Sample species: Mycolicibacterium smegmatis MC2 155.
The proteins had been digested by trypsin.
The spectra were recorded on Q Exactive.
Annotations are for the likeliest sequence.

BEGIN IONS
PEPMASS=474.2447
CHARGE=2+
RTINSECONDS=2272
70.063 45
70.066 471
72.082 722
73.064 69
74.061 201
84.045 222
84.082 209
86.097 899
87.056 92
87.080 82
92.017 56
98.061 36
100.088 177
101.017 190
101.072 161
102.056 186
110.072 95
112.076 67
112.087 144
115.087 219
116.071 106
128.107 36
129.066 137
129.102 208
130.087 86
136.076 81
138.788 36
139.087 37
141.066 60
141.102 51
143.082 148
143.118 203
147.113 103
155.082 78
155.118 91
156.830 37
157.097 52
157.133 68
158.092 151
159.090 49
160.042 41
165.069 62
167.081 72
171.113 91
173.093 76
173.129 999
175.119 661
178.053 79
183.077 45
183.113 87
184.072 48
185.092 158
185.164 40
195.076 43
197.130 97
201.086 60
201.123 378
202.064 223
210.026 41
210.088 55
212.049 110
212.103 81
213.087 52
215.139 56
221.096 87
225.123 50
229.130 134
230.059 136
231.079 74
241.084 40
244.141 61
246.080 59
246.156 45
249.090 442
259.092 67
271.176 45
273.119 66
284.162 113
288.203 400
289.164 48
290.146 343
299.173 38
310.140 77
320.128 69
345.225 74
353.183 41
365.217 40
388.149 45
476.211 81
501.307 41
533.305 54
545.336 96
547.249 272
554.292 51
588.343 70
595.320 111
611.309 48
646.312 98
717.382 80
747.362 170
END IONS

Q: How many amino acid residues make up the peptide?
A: A total of 9 residues.

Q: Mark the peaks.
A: 175.119 = y1, 290.146 = y2, 476.211 = y4, 547.249 = y5, 646.312 = y6, 747.362 = y7, 201.123 = b2, 158.092 = y1-NH3, 273.119 = y2-NH3, 388.149 = y3-NH3, 183.113 = b2-H2O, 284.162 = b3-H2O, 173.129 = a2, 72.082 = imm. V, 74.061 = imm. T, 86.097 = imm. L/I, 112.087 = imm. R-NH3

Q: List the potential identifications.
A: SLTVAADDR
Match probability: 0.99
Also possible: none

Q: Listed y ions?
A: y1, y2, y4, y5, y6 and y7.